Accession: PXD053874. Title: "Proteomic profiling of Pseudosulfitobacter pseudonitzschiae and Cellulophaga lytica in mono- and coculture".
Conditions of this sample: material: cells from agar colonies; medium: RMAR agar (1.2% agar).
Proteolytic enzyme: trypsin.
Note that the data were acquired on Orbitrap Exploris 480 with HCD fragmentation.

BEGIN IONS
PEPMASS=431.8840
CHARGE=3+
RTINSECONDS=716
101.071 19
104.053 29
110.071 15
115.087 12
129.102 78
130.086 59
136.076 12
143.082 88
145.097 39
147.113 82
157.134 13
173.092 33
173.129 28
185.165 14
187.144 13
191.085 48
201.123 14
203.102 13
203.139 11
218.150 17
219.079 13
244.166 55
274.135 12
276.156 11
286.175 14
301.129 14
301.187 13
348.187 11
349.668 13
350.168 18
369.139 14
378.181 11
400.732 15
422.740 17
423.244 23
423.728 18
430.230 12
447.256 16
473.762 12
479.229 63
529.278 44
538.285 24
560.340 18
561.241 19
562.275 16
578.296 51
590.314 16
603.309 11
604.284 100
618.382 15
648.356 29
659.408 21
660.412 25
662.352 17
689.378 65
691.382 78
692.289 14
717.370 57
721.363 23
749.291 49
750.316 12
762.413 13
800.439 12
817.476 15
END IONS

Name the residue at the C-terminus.
It is lysine (K).

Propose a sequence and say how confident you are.
SMEEQATKIEK - high

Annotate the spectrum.
101.071 imm(Q), 104.053 imm(M), 129.102 y1-H2O, 130.086 y1-NH3, 147.113 y1, 191.085 a2, 219.079 b2, 276.156 y2, 301.187 int(ATK), 400.732 y7-NH3^2, 473.762 y8^2, 529.278 y9-H2O^2, 538.285 y9^2, 618.382 y5, 817.476 y7
Likely also present: TTVIVGGSK, 2+, precursor 431.26. Ions: 203.102 b2, 348.187 y4, 447.256 y5, 560.340 y6, 659.408 y7